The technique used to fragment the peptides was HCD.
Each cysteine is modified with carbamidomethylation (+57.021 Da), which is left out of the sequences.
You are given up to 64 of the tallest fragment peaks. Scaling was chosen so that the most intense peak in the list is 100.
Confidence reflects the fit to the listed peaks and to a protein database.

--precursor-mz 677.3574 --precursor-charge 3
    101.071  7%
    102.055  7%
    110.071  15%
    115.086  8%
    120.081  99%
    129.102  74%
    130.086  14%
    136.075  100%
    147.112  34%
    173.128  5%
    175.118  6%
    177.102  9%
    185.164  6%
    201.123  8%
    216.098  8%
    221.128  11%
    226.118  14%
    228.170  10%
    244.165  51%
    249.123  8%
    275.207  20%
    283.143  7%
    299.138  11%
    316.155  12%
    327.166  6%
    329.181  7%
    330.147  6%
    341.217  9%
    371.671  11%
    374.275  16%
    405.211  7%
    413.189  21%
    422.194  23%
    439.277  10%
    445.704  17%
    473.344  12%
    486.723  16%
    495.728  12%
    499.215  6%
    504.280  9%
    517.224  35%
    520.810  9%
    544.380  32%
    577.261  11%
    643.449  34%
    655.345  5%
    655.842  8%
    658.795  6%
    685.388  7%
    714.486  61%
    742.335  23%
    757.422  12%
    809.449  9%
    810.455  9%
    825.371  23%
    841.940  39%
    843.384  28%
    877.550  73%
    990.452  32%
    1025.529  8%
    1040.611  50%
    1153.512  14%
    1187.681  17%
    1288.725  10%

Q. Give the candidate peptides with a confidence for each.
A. GSKEDPQTFYYAVAVVKK
P(correct): 0.99
Next best: none

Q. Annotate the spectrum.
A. 101.071 [imm. Q]; 102.055 [imm. E]; 120.081 [imm. F]; 129.102 [y1-H2O]; 130.086 [y1-NH3]; 136.075 [imm. Y]; 147.112 [y1]; 221.128 [internal TF-CO]; 226.118 [internal PQ]; 228.170 [internal VK]; 249.123 [internal TF]; 275.207 [y2]; 327.166 [internal PQT]; 341.217 [internal AVAV]; 371.671 [b7(2+)]; 374.275 [y3]; 405.211 [internal YAVA]; 413.189 [b8-H2O(2+)]; 422.194 [b8(2+)]; 439.277 [y8(2+)]; 473.344 [y4]; 486.723 [b9-H2O(2+)]; 495.728 [b9(2+)]; 499.215 [b5-H2O]; 517.224 [b5]; 520.810 [y9(2+)]; 544.380 [y5]; 577.261 [b10(2+)]; 643.449 [y6]; 658.795 [b11(2+)]; 714.486 [y7]; 742.335 [b7]; 757.422 [y13(2+)]; 825.371 [b8-H2O]; 843.384 [b8]; 877.550 [y8]; 990.452 [b9]; 1040.611 [y9]; 1153.512 [b10]; 1187.681 [y10]; 1288.725 [y11]